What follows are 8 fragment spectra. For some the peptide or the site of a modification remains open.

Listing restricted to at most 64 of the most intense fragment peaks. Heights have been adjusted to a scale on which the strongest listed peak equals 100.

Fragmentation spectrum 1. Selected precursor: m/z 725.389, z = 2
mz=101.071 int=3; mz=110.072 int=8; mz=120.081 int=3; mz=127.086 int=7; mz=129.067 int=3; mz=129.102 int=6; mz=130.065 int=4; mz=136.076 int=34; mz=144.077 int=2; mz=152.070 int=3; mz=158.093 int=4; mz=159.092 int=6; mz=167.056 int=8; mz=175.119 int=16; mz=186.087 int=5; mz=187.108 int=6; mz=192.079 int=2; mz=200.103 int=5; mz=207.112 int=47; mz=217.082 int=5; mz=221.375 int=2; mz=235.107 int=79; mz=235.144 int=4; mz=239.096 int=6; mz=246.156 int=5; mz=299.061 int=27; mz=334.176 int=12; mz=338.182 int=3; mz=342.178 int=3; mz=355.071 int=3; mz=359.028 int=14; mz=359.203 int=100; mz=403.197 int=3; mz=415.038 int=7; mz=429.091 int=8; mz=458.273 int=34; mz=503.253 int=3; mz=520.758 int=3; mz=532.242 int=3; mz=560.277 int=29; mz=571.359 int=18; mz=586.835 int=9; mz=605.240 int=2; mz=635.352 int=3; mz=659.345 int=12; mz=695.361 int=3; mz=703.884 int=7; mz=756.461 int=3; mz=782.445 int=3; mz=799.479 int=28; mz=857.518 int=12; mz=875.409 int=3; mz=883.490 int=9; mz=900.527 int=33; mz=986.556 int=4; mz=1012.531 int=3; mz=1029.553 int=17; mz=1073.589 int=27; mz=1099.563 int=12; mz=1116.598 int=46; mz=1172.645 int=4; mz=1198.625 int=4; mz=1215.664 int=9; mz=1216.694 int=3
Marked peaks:
175.119 y1+ +R
359.203 y3+ +PS
458.273 y4+ +V
571.359 y5+ +I
799.479 y7+ +GK(carb)
900.527 y8+ +T
1116.598 y10+ +SE
1215.664 y11+ +V
235.107 b2+ +AY
334.176 b3+ +V
158.093 y1-NH3+
342.178 y3-NH3+
782.445 y7-NH3+
883.490 y8-NH3+
1099.563 y10-NH3+
403.197 b4-H2O+
532.242 b5-H2O+
207.112 a2+
187.108 VS internal
217.082 SE internal
136.076 immonium Y
Proposed sequence: AYVSETGK(carb)IVPSR
Posterior probability: 90%
Could also be: none
Modifications: carbamylation on K8
Residues the ladder does not order: A1-Y2, S4-E5, G7-K8, P11-S12

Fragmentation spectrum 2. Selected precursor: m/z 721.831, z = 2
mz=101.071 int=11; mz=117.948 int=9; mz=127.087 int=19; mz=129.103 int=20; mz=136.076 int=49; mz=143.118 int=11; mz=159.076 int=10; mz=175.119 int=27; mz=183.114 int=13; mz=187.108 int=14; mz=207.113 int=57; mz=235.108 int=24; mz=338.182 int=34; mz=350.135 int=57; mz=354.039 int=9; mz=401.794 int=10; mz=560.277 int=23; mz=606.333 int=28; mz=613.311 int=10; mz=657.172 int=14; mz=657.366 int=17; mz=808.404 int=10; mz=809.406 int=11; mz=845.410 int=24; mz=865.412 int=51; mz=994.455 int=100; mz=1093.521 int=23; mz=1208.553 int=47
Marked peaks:
175.119 y1+ +R
606.333 y6+
865.412 y8+ +SD(cam)
994.455 y9+ +E
1093.521 y10+ +V
1208.553 y11+ +D
235.108 b2+ +AY
350.135 b3+ +D
207.113 a2+
136.076 immonium Y
Proposed sequence: AYDVESD(cam)GGVAFR
Posterior probability: 70%
Could also be: none of these - 30%

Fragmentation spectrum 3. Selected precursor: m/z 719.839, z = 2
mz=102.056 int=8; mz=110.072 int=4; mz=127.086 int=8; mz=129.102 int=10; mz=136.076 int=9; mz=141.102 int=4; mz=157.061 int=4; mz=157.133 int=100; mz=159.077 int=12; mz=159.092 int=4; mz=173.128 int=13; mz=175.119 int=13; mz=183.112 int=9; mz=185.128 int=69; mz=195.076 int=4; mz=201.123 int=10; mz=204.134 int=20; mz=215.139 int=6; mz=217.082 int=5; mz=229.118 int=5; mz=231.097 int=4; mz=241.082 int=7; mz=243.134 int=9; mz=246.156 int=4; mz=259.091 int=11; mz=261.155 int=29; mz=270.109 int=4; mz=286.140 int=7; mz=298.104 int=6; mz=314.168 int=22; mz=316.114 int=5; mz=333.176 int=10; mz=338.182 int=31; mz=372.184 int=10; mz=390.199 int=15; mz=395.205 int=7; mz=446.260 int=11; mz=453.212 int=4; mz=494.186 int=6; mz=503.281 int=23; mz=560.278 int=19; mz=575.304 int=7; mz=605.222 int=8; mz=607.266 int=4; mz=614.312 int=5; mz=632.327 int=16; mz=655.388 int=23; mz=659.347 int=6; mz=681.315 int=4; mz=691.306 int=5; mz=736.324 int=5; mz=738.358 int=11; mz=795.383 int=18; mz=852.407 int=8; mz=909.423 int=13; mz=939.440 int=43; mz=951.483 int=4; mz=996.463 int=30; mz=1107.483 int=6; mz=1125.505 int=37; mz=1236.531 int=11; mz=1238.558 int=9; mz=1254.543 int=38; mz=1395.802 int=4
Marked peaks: none made
Proposed sequence: no peptide assigned

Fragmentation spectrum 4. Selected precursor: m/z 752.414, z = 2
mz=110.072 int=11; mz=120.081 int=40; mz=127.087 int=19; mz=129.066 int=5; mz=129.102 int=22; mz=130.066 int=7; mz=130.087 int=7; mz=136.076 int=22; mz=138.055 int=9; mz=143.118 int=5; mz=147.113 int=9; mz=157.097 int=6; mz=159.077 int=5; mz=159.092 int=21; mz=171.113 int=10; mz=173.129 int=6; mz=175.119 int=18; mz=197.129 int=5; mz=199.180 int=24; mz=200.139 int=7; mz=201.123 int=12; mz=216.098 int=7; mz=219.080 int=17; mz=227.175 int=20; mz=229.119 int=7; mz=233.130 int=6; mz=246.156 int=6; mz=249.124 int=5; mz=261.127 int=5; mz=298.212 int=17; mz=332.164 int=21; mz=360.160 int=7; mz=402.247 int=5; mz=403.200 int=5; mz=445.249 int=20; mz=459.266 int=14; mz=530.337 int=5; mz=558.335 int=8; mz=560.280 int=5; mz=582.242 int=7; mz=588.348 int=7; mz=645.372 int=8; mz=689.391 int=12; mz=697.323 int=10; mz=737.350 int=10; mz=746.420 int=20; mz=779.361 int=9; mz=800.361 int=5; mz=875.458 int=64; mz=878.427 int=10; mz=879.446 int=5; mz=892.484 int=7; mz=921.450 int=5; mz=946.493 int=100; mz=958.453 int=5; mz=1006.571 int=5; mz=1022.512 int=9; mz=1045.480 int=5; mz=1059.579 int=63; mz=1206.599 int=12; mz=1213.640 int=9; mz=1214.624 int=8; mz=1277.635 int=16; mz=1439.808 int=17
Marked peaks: none made
Proposed sequence: not identified

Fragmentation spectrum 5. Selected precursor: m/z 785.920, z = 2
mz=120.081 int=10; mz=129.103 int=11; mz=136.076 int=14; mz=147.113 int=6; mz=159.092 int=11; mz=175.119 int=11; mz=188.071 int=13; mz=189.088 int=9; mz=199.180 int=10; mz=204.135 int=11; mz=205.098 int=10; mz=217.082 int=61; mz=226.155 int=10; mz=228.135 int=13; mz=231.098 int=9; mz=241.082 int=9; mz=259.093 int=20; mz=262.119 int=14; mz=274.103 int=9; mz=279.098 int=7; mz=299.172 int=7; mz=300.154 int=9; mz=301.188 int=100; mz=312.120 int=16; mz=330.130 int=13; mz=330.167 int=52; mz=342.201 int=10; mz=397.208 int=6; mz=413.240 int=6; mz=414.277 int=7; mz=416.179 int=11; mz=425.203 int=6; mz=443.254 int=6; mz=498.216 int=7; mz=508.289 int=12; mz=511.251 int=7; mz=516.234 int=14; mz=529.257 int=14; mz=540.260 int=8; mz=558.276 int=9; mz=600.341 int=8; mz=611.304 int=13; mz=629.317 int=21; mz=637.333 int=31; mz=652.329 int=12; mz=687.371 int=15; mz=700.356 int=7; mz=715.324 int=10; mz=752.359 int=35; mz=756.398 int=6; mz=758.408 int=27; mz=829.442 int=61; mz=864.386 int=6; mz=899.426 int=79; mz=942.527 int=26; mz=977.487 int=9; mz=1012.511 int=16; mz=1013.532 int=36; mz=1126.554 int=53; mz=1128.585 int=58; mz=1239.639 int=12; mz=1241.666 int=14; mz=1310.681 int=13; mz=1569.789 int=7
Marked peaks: none made
Proposed sequence: not identified

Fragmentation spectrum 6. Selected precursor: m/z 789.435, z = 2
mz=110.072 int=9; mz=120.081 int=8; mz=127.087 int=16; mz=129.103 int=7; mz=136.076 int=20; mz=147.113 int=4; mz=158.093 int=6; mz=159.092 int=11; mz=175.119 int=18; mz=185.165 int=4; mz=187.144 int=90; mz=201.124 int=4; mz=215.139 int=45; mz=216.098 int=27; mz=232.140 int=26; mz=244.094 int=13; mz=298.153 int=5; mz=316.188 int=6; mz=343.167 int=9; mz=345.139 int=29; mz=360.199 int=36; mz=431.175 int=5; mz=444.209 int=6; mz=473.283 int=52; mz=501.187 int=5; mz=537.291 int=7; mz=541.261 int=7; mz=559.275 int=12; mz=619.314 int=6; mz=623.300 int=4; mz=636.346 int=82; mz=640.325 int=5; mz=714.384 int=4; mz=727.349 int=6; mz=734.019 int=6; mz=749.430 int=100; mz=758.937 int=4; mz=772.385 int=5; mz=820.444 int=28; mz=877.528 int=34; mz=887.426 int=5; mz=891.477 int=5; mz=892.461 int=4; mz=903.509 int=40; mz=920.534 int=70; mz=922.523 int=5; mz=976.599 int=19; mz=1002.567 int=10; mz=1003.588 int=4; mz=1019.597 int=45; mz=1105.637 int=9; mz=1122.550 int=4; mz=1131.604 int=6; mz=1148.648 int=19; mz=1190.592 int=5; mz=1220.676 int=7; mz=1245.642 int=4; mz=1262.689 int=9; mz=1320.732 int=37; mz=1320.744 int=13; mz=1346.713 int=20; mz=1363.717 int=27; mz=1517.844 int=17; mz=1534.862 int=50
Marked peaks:
175.119 y1+ +R
232.140 y2+ +G
360.199 y3+ +Q
473.283 y4+ +L
636.346 y5+ +Y
749.430 y6+ +L
920.534 y7+ +K(carb)
1019.597 y8+ +V
1148.648 y9+ +E
1262.689 y10+ +N
1363.717 y11+ +T
215.139 b2+ +TI
316.188 b3+ +T
559.275 b5+ +NE
1346.713 b11+
158.093 y1-NH3+
343.167 y3-NH3+
619.314 y5-NH3+
903.509 y7-NH3+
1002.567 y8-NH3+
1131.604 y9-NH3+
1245.642 y10-NH3+
541.261 b5-H2O+
640.325 b6-H2O+
187.144 a2+
216.098 TN internal
244.094 NE internal
345.139 TNE internal
444.209 TNEV internal
136.076 immonium Y
Proposed sequence: TITNEVK(carb)LYLQGR
Posterior probability: 90%
Could also be: none
Modifications: carbamylation on K7
Residues the ladder does not order: T1-I2

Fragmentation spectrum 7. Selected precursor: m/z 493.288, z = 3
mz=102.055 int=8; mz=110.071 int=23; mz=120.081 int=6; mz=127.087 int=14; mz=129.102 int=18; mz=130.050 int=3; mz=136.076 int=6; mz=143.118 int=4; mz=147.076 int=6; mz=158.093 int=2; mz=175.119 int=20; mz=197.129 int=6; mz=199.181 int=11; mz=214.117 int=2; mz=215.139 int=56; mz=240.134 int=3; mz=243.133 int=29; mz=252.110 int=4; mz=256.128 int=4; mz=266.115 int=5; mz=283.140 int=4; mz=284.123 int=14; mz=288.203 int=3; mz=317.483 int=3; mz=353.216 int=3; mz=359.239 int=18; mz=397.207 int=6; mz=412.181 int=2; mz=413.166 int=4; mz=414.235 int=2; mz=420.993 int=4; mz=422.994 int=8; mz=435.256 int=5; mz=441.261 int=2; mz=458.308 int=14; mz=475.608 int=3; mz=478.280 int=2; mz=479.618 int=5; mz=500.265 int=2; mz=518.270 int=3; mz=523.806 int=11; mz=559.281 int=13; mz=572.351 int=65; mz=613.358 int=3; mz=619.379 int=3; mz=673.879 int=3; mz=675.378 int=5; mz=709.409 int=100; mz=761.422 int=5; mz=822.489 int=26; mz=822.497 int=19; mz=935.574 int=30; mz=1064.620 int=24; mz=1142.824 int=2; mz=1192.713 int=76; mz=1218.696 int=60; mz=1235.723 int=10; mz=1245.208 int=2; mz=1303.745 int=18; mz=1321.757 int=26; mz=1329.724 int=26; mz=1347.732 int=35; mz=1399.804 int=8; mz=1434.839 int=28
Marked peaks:
175.119 y1+ +R
288.203 y2+ +L
359.239 y3+ +A
458.308 y4+ +V
572.351 y5+ +N
709.409 y6+ +H
822.497 y7+ +L
935.574 y8+ +L
1064.620 y9+ +E
1235.723 y10+ +K(carb)
243.133 b2+ +LE
414.235 b3+ +K(carb)
1303.745 b11+
158.093 y1-NH3+
523.806 y9-H2O++
1218.696 y10-NH3+
1347.732 y11-NH3+
673.879 y11-H2O++
397.207 b3-NH3+
215.139 a2+
214.117 NV internal
252.110 HN internal
478.280 LLHN internal
102.055 immonium E
110.071 immonium H
Proposed sequence: LEK(carb)ELLHNVALR
Posterior probability: 90%
Could also be: none
Modifications: carbamylation on K3
Residues the ladder does not order: L1-E2

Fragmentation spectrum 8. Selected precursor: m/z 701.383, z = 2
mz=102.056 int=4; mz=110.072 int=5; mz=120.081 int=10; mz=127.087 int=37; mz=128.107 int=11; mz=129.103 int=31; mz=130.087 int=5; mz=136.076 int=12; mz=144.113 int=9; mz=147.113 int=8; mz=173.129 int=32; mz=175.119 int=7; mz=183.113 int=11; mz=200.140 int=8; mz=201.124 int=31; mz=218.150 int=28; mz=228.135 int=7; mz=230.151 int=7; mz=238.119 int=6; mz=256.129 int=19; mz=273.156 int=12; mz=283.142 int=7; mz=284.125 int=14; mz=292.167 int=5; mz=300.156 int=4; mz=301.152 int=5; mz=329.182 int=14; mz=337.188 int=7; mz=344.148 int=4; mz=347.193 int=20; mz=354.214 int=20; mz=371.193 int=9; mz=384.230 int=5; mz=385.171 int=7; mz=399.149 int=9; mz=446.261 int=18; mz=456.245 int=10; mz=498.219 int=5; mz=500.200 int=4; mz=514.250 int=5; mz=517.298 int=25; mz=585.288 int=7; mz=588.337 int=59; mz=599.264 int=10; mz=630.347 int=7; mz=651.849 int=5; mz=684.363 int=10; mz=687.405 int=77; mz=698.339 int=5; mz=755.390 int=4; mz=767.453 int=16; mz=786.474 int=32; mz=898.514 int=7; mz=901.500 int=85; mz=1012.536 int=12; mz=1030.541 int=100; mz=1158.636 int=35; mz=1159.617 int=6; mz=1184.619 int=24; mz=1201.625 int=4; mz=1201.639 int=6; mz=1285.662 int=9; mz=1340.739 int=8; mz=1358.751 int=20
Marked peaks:
147.113 y1+ +K
218.150 y2+ +A
347.193 y3+ +E
446.261 y4+ +V
517.298 y5+ +A
588.337 y6+ +A
687.405 y7+ +V
786.474 y8+ +V
901.500 y9+ +D
1030.541 y10+ +E
1201.639 y11+ +K(carb)
651.849 y12++ +T
201.124 b2+ +VT
1184.619 b11+
129.103 y1-H2O+
130.087 y1-NH3+
200.140 y2-H2O+
329.182 y3-H2O+
1012.536 y10-H2O+
1285.662 y12-NH3+
183.113 b2-H2O+
354.214 b3-H2O+
599.264 b5-NH3+
698.339 b6-NH3+
173.129 a2+
273.156 TK(carb) internal
283.142 K(carb)E-H2O internal
300.156 AVE internal
301.152 K(carb)E internal
344.148 EDV internal
371.193 AAVE internal
102.056 immonium E
Proposed sequence: VTK(carb)EDVVAAVEAK
Posterior probability: 90%
Could also be: none
Modifications: carbamylation on K3
Residues the ladder does not order: none

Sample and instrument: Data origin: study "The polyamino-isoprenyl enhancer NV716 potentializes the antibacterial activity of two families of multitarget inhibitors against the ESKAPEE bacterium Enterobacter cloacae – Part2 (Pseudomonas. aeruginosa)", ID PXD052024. The biological source of the sample is Pseudomonas aeruginosa BWHPSA046. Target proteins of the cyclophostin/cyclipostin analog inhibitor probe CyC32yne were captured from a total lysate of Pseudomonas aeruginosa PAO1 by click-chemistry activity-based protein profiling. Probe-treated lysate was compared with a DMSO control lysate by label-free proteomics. Protease: trypsin. Acquisition instrument: Q Exactive Plus. Fragment m/z values are singly charged equivalents where a charge could be assigned, and as recorded otherwise.